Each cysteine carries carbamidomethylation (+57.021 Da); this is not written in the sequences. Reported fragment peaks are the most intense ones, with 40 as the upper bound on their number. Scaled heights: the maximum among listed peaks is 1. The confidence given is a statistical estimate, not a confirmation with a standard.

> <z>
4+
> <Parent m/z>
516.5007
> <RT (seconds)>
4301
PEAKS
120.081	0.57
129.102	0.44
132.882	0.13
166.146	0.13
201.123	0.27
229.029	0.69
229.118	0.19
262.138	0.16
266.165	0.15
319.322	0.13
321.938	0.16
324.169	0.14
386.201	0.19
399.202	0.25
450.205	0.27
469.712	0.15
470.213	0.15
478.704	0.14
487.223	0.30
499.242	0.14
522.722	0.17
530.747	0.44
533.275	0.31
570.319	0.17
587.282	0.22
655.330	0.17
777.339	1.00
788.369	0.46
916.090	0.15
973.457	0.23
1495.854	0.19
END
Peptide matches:
  KAADFEDLLSGQGFNAHKD (confident)
Molecular formula: C90H135N25O31 | Calculated mass: 2061.9756 Da | Share of listed intensity explained: 61% | Bonds covered: 9 of 18 | Source protein: Auxilin (DNAJC6, O75061) | Protein's organism: Homo sapiens | Residues the ladder does not order: K1-D4, E6-D7, G11-Q12, G13-A16, K18-D19
Marked peaks: 120.08 immonium F | 201.12 int. LS | 229.12 int. DL | 262.14 y2 | 386.20 b4 | 399.20 y3 | 450.21 y8-NH3^2 | 470.21 int. FNAH | 487.22 y9^2 | 530.75 y10^2 | 533.28 b5 | 587.28 y11^2 | 777.34 b7 | 788.37 y7 | 973.46 y9

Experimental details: Species of origin: Homo sapiens. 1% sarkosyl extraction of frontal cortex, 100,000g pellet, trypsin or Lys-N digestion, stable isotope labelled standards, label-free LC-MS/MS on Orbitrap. Conditions of this sample: material: frontal cortex; clinical group: Alzheimer's disease. Proteolysis was carried out with Lys-N. Instrument: Orbitrap Eclipse (fragmentation by HCD).